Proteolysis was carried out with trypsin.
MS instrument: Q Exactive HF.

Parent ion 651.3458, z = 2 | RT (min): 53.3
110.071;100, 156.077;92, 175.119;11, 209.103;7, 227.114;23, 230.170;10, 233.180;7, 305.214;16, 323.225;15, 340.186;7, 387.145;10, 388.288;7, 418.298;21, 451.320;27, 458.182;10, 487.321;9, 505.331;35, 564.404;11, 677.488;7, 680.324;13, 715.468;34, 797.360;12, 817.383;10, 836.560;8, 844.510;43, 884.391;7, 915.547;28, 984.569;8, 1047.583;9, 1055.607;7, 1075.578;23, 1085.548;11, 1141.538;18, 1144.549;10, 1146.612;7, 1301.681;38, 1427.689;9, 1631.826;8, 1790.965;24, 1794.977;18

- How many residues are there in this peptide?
  9 residues in total.

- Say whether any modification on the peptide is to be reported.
  Yes. Modification list: a TMTpro tag on the N-terminus and carbamidomethylation on C7.

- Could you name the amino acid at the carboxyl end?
  H, histidine.

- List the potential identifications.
  (tmtpro)-LSPLEAC(cam)AH
Chance of being right: 0.99
Next best: none

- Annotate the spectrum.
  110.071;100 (imm(H)), 156.077;92 (y1), 175.119;11 (?), 209.103;7 (y2-H2O), 227.114;23 (y2), 230.170;10 (?), 233.180;7 (?), 305.214;16 (whole tag), 323.225;15 (?), 340.186;7 (int PLE), 387.145;10 (y3), 388.288;7 (?), 418.298;21 (b1), 451.320;27 (?), 458.182;10 (y4), 487.321;9 (b2-H2O), 505.331;35 (b2), 564.404;11 (?), 677.488;7 (?), 680.324;13 (?), 715.468;34 (b4), 797.360;12 (y7), 817.383;10 (?), 836.560;8 (?), 844.510;43 (b5), 884.391;7 (y8), 915.547;28 (b6), 984.569;8 (?), 1047.583;9 (a7), 1055.607;7 (?), 1075.578;23 (b7), 1085.548;11 (?), 1141.538;18 (?), 1144.549;10 (?), 1146.612;7 (b8), 1301.681;38 (p), 1427.689;9 (?), 1631.826;8 (?), 1790.965;24 (?), 1794.977;18 (?)

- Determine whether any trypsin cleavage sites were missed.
  None.